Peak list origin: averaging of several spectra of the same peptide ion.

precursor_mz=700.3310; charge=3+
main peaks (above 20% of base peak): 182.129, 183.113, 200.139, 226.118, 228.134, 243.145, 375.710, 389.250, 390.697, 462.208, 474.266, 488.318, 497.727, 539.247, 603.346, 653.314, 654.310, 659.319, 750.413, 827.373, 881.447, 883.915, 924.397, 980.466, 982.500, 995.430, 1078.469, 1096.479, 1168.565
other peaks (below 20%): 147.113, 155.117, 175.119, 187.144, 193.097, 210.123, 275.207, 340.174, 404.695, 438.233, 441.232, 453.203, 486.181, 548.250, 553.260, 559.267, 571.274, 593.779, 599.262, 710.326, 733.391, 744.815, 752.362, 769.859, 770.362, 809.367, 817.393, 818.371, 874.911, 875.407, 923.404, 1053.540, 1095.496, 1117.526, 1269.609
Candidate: QVIDDM[+57.0215]ATDATMFDVNKK
ID confidence: 0.98
Modifications: carbamidomethylation on M6
Monoisotopic mass: 2097.9711 Da
Backbone bonds with an ion: 13 of 17
Organism: Escherichia coli
Order taken from the database: Q1-V2, I3-D5, M6-A7
What each peak is: y6+ 750.413; a2+ 200.139; y7+ 881.447; y5+ 603.346; y10+ 1168.565; y4+ 488.318; y8+ 982.500; b2+ 228.134; y3+ 389.250; y6++ 375.710; b2-H2O+ 210.123; y9+ 1053.540; y2+ 275.207; y7++ 441.232; y1+ 147.113; y11+ 1269.609; y6-NH3+ 733.391; b5-H2O+ 553.260; b4-H2O+ 438.233; b5+ 571.274

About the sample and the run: Organism: Escherichia coli. Peptide fragmentation: HCD.